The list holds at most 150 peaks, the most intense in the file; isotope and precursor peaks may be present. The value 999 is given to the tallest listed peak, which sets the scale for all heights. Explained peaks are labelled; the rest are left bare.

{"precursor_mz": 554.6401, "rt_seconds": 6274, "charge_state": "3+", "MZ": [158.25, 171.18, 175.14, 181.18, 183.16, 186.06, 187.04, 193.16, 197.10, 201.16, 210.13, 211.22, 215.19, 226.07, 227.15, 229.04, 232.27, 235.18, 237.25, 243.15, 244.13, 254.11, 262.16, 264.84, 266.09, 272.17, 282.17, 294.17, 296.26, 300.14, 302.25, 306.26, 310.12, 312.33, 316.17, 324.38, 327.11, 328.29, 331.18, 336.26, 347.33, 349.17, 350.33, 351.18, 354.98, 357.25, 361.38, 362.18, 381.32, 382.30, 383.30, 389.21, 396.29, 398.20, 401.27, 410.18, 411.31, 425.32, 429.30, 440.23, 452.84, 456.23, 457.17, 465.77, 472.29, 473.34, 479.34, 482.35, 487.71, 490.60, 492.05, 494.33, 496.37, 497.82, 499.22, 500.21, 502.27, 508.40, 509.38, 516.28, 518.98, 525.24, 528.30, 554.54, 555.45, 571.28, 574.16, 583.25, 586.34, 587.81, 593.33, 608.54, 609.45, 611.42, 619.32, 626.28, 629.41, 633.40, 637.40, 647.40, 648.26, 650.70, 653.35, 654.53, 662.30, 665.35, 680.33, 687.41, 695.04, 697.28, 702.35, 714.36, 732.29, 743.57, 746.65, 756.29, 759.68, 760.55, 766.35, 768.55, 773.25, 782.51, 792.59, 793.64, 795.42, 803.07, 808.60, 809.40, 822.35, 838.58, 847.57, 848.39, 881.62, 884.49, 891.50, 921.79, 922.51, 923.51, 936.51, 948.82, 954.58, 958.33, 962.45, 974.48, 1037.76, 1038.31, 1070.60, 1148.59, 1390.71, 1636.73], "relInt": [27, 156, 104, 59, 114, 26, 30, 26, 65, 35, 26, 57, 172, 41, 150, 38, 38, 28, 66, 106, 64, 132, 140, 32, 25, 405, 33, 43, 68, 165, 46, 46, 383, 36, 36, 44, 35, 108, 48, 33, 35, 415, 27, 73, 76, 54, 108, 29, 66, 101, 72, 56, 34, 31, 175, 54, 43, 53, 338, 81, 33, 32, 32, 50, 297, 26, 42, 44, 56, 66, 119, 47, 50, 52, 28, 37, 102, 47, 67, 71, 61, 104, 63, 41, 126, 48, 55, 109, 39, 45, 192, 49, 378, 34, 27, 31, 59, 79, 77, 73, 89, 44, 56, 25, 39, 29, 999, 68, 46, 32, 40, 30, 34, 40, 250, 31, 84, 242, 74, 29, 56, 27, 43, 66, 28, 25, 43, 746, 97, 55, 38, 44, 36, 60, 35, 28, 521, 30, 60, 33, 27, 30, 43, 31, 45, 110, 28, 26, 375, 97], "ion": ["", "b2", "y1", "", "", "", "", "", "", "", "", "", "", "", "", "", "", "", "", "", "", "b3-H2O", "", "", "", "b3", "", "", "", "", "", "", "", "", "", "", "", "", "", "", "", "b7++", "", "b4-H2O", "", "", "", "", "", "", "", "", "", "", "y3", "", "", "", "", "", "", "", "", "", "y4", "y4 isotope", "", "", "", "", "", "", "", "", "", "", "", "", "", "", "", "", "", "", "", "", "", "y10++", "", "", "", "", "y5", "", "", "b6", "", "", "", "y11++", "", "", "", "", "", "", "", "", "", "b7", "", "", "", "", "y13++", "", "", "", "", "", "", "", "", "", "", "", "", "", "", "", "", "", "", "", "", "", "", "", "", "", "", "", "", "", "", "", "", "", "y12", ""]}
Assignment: VATPEQAQEVHALLR (0.99)
Modified residues: none
Formula: C72H120N22O23
Mass error: +5.3 ppm
Bonds covered: 10 of 14
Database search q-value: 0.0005
Measured neutral mass: 1660.898 Da
Order not fixed by the main ion series: V1-A2, Q8-V10

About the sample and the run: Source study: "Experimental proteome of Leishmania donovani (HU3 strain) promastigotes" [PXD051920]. Sample: Leishmania donovani. Mid-log promastigotes lysed in SDS/urea buffer; S-Trap trypsin digestion or short-run SDS-PAGE in-gel digestion with trypsin or chymotrypsin; C18 desalting; nanoLC (180 min gradient, C18) on LTQ-Orbitrap Velos Pro, top-20 DDA with dynamic exclusion. The sample: strain: HU3; material: promastigote cells; time: mid-logarithmic growth phase; medium: RPMI with 10% fetal bovine serum and hemin. Protease: trypsin. Data were collected on LTQ Orbitrap Velos. Fragment masses are of low resolution, good to about 0.5 m/z.